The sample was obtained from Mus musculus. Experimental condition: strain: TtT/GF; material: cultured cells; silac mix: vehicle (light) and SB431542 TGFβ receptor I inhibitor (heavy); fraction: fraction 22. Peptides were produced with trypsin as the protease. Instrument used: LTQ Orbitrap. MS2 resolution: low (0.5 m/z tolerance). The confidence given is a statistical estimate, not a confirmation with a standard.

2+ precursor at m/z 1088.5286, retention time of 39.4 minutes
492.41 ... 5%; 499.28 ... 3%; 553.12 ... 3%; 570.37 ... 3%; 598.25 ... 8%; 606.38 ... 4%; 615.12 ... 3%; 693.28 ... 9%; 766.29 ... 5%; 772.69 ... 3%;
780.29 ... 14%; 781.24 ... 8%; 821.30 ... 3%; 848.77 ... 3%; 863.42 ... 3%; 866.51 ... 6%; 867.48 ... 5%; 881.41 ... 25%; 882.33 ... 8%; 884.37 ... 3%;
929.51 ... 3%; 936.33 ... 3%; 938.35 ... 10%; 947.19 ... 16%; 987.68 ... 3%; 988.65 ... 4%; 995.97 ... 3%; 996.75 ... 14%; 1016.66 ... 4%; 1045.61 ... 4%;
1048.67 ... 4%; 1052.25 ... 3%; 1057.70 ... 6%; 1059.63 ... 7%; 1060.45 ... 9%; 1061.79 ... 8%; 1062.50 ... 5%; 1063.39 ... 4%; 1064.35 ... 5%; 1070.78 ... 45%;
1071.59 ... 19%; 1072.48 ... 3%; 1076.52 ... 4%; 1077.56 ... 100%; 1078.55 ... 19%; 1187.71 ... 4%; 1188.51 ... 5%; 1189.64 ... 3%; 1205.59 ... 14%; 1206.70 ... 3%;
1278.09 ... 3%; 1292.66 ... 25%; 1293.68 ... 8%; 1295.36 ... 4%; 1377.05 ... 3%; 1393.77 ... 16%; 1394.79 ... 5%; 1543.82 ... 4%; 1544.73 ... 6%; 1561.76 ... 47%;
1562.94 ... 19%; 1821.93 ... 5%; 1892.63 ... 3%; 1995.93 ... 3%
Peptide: LAVC[Carbamidomethyl]GNPATSQPVTSSNHSSR[Label:13C(6)] (prob. 0.99)
PTMs: carbamidomethylation on C4 and a heavy SILAC label on R21
Molecular formula: C81[13C]6H144N30O33S
Theoretical neutral mass: 2175.0434 Da
Mass error: -0.3 ppm
Explained intensity: 70%
Protein: E3 ubiquitin-protein ligase NEDD4 (Nedd4, P46935)
Position in protein: 362-382
Taxon: Mus musculus
Precursor neutral mass: 2175.043 Da
Order taken from the database: L1-A2, C4-N6, P7-A8, P12-V13, N17-H18
Peak identities: y_5+ at 606.38; y_6+ at 693.28; y_7+ at 780.29; y_8+ at 881.41; y_10+ at 1077.56; y_11+ at 1205.59; y_12+ at 1292.66; y_13+ at 1393.77; y_15+ at 1561.76; y_18++ at 947.19; y_19++ at 996.75; b_9+ at 884.37; b_18+ at 1821.93; b_20+ at 1995.93; y_8-H2O+ at 863.42; y_10-H2O+ at 1059.63; y_10-NH3+ at 1060.45; y_11-H2O+ at 1187.71; y_11-NH3+ at 1188.51; y_15-H2O+ at 1543.82; y_15-NH3+ at 1544.73; b_6-NH3+ at 598.25; b_8-NH3+ at 766.29; b_9-H2O+ at 866.51; y_7+ isotope at 781.24; y_8+ isotope at 882.33; y_10+ isotope at 1078.55; y_11-NH3+ isotope at 1189.64; y_11+ isotope at 1206.70; y_12+ isotope at 1293.68; y_13+ isotope at 1394.79; y_15+ isotope at 1562.94